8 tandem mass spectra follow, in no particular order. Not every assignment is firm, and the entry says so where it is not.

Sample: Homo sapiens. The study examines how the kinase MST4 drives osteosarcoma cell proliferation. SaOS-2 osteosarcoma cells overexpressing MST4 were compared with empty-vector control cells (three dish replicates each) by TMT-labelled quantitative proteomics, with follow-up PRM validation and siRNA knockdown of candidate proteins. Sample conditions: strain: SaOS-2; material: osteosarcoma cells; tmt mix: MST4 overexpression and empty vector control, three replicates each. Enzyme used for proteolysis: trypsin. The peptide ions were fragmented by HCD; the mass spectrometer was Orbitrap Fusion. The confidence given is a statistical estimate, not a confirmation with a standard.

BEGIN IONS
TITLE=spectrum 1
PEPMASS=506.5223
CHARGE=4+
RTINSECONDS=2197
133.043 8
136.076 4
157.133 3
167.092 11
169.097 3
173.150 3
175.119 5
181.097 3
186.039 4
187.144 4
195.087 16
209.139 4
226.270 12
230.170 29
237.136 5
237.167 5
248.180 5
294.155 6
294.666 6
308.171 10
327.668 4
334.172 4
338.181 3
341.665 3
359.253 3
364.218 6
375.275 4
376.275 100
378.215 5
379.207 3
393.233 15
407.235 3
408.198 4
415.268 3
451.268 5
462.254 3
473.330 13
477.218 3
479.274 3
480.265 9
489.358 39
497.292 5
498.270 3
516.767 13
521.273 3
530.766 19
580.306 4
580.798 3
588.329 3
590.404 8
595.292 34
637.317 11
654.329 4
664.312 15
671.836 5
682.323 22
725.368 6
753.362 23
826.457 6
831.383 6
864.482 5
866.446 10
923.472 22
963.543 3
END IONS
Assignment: [+229.1629]-YSN[+0.9840]SALGHVNC[+57.0215]TIK[+229.1629] - 99%
Mass error: -0.5 ppm; Backbone bonds with an ion: 13 of 13; Stretches of unproven order: none
Interpreted peaks:
376.275 y1
489.358 y2
590.404 y3
864.482 y5
963.543 y6
393.233 b1
480.265 b2
595.292 b3
682.323 b4
753.362 b5
866.446 b6
923.472 b7
530.766 b8^2
580.306 b9^2
637.317 b10^2
359.253 y1-NH3
462.254 b2-H2O
664.312 b4-H2O
654.329 a4
725.368 a5
167.092 int(GH-CO)
195.087 int(GH)
209.139 int(HV-CO)
237.136 int(HV)
294.155 int(GHV)
308.171 int(LGH)
379.207 int(ALGH)
408.198 int(GHVN)
133.043 immonium C(cam)
136.076 immonium Y
230.170 tag ion

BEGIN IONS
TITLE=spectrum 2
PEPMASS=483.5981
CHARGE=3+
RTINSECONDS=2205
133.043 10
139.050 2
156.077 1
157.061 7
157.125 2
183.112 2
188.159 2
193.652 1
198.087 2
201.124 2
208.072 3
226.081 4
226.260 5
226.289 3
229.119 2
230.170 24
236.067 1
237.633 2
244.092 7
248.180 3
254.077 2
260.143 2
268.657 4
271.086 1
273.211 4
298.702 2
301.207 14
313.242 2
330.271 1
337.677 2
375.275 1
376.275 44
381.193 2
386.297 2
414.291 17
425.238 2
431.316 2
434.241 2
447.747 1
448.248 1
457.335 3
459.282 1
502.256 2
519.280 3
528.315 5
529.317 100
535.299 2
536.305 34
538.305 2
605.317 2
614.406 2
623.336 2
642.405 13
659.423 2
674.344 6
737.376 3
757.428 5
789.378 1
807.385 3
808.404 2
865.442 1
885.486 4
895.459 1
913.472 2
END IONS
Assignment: [+229.1629]-ALDLDS[-18.0106]SC[+57.0215]K[+229.1629] - 80%; alternatively [+229.1629]-ALDLDSS[-18.0106]C[+57.0215]K[+229.1629] - 10%
Same sequence; the site is what is uncertain.
Interpreted peaks (best match):
376.275 y1
536.305 y2
268.657 y2^2
623.336 y3
807.385 y5
301.207 b1
414.291 b2
529.317 b3
642.405 b4
757.428 b5
913.472 b7
519.280 y2-NH3
260.143 y2-NH3^2
674.344 y4-H2O
337.677 y4-H2O^2
789.378 y5-H2O
273.211 a1
386.297 a2
614.406 a4
885.486 a7
139.050 int(S[-18.0106]S-H2O)
157.061 int(S[-18.0106]S)
201.124 int(LD-CO)
229.119 int(LD)
133.043 immonium C(cam)
230.170 tag ion

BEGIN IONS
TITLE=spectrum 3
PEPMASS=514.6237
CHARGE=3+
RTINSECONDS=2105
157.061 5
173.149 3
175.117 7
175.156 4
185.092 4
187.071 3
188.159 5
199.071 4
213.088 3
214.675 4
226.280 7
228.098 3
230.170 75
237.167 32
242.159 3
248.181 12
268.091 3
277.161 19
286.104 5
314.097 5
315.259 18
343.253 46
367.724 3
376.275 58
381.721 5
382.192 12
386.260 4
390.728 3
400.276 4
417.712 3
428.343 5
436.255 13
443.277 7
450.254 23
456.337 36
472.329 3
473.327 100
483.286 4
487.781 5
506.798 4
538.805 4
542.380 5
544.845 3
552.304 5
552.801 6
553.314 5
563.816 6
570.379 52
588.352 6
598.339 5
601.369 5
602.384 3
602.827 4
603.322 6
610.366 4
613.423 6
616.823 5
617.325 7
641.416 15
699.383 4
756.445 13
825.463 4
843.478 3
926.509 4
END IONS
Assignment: [+229.1629]-IINADSE[-18.0106]DPK[+229.1629] - 55%; alternatively [+229.1629]-IINADS[-18.0106]EDPK[+229.1629] - 25%; alternatively [+229.1629]-IINADSED[-18.0106]PK[+229.1629] - 5%
Same sequence; the site is what is uncertain.
Interpreted peaks (best match):
376.275 y1
473.327 y2
237.167 y2^2
588.352 y3
699.383 y4
343.253 b1
456.337 b2
570.379 b3
641.416 b4
756.445 b5
843.478 b6
825.463 b6-H2O
315.259 a1
428.343 a2
542.380 a3
613.423 a4
185.092 int(DP-CO)
187.071 int(AD)
199.071 int(SE[-18.0106])
213.088 int(DP)
314.097 int(DSE[-18.0106])
230.170 tag ion

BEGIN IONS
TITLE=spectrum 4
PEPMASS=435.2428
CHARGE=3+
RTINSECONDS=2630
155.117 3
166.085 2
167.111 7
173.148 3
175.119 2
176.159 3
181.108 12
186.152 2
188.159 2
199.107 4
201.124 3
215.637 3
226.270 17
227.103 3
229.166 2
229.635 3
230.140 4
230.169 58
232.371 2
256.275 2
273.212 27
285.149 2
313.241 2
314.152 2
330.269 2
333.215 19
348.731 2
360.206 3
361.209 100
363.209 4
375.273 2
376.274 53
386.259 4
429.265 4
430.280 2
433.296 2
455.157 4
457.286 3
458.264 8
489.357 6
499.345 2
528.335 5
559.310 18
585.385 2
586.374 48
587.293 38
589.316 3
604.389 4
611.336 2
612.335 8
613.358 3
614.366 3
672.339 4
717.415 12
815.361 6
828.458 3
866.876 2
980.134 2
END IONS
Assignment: [+229.1629]-MPEMD[-18.0106]LK[+229.1629] - 90%
Mass error: -1.2 ppm; Backbone bonds with an ion: 6 of 6; Stretches of unproven order: none
Interpreted peaks:
376.274 y1
489.357 y2
586.374 y3
717.415 y4
361.209 b1
458.264 b2
815.361 b5
333.215 a1
559.310 a3
199.107 int(PE-CO)
227.103 int(PE)
455.157 int(PEMD[-18.0106])
230.169 tag ion

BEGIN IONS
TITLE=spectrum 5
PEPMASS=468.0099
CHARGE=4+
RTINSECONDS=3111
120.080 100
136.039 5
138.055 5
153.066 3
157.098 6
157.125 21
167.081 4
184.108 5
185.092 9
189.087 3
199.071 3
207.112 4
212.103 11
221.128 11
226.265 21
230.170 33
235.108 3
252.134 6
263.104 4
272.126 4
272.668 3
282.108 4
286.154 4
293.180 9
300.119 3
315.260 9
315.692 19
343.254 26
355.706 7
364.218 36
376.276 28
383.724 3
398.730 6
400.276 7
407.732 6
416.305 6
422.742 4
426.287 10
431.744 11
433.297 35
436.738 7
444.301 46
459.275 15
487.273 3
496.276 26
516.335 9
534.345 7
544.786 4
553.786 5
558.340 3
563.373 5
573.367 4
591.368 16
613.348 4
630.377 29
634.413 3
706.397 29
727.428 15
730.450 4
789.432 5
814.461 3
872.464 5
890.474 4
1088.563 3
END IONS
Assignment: [+229.1629]-LTFDTTFSPNT[-18.0106]GK[+229.1629] - 80%
Interpreted peaks:
376.276 y1
433.297 y2
516.335 y3
630.377 y4
315.692 y4^2
727.428 y5
364.218 y5^2
814.461 y6
407.732 y6^2
343.254 b1
444.301 b2
591.368 b3
706.397 b4
613.348 y4-NH3
355.706 y5-NH3^2
398.730 y6-H2O^2
426.287 b2-H2O
789.432 b5-H2O
890.474 b6-H2O
315.260 a1
416.305 a2
563.373 a3
157.098 int(SP-CO)
167.081 int(SP-H2O)
184.108 int(PN-CO)
185.092 int(SP)
207.112 int(FS-CO)
212.103 int(PN)
235.108 int(FS)
263.104 int(FD)
120.080 immonium F
230.170 tag ion

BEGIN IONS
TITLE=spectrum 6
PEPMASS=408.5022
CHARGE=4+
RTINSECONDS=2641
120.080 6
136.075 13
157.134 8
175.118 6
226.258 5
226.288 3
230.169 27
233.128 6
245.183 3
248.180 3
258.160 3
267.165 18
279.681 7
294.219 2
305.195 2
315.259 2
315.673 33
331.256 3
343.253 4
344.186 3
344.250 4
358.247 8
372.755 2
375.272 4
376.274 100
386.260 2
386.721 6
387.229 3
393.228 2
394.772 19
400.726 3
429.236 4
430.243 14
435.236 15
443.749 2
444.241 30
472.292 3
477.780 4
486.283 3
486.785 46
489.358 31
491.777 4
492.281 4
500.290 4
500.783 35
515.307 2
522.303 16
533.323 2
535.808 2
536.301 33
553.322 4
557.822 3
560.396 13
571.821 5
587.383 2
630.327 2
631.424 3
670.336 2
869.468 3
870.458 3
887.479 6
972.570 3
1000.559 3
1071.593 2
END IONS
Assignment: [+229.1629]-ERN[+0.9840]GLSLAALK[+229.1629] - 99%
Mass error: -1.4 ppm; Backbone bonds with an ion: 9 of 10; Stretches of unproven order: E1-R2
Interpreted peaks:
376.274 y1
489.358 y2
245.183 y2^2
560.396 y3
258.160 b2^2
315.673 b3^2
344.186 b4^2
400.726 b5^2
887.479 b6
444.241 b6^2
1000.559 b7
500.783 b7^2
1071.593 b8
536.301 b8^2
571.821 b9^2
670.336 b4-NH3
869.468 b6-H2O
870.458 b6-NH3
435.236 b6-H2O^2
491.777 b7-H2O^2
972.570 a7
230.169 tag ion
492.281 b7-H2O^2 isotope

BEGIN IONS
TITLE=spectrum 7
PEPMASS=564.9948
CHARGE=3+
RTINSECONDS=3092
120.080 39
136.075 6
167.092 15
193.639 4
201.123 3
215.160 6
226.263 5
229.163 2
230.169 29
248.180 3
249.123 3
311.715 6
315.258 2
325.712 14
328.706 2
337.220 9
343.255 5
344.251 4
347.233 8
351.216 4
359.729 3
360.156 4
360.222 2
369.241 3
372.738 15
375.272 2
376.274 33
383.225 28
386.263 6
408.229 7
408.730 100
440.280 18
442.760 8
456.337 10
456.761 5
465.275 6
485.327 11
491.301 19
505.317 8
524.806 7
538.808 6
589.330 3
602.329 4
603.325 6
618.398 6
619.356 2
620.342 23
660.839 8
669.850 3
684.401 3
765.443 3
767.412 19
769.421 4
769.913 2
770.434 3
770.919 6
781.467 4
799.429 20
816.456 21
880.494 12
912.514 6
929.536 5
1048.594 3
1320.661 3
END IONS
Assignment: [+229.1629]-ILH[+57.0215]DFYIEK[+229.1629] - 75%
Interpreted peaks:
376.274 y1
505.317 y2
618.398 y3
781.467 y4
343.255 b1
456.337 b2
325.712 b3^2
765.443 b4
383.225 b4^2
912.514 b5
456.761 b5^2
315.258 a1
120.080 immonium F
136.075 immonium Y
230.169 tag ion

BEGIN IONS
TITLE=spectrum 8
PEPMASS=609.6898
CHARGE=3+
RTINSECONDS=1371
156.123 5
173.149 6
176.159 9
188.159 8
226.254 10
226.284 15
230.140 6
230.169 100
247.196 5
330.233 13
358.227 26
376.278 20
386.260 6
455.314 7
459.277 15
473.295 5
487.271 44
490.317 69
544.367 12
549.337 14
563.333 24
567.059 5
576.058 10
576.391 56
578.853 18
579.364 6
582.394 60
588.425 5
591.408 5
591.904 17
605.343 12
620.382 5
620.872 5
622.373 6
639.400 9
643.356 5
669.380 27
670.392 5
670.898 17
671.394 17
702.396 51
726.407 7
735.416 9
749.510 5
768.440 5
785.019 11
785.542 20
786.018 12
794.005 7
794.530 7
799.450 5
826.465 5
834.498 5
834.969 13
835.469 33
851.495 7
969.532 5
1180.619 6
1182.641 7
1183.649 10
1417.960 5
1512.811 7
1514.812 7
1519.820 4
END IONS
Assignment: [+229.1629]-QEPSPK[+229.1629]PN[+0.9840]NK[+229.1629] - 99%
Mass error: -1.7 ppm; Backbone bonds with an ion: 8 of 9; Stretches of unproven order: P5-K6
Interpreted peaks:
376.278 y1
490.317 y2
605.343 y3
702.396 y4
578.853 y6^2
622.373 y7^2
670.898 y8^2
735.416 y9^2
358.227 b1
487.271 b2
563.333 b6^2
669.380 b8^2
726.407 b9^2
473.295 y2-NH3
330.233 a1
459.277 a2
639.400 int(PSPK[+229.1629])
230.169 tag ion
671.394 y8^2 isotope